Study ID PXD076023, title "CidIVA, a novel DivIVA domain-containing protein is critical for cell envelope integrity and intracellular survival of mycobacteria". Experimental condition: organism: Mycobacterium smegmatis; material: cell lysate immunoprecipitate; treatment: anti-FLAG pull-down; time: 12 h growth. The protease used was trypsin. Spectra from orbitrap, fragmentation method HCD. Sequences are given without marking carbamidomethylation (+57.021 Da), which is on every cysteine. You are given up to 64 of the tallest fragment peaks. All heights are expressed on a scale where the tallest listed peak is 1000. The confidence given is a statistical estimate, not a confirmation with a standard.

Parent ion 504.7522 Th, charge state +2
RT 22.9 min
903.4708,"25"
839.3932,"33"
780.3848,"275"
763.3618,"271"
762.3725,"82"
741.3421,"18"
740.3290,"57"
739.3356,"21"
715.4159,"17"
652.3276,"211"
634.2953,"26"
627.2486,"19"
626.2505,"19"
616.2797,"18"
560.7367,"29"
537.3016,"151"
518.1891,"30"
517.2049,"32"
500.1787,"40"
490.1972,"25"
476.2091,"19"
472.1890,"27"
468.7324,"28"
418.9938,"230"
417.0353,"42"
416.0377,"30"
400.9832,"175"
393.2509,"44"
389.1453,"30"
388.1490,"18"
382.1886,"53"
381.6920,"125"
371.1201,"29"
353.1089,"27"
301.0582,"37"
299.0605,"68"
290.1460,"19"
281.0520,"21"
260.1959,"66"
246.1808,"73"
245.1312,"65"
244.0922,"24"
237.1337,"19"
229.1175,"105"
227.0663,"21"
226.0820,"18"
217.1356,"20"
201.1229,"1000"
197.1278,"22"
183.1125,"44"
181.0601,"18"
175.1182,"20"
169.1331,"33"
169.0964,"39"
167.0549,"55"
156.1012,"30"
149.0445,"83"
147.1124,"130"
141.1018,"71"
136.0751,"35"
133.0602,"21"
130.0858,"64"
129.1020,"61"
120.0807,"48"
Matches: {"DIQDGSFVK": "secure"}
Chemical formula: C44H69N11O16
Intensity explained: 58%
Order taken from the database: D1-I2, G5-S6
Interpreted peaks: 147.1124 -> y1 | 246.1808 -> y2 | 393.2509 -> y3 | 537.3016 -> y5 | 652.3276 -> y6 | 780.3848 -> y7 | 229.1175 -> b2 | 129.1020 -> y1-H2O | 130.0858 -> y1-NH3 | 762.3725 -> y7-H2O | 763.3618 -> y7-NH3 | 381.6920 -> y7-H2O++ | 201.1229 -> a2 | 244.0922 -> int QD | 120.0807 -> immonium F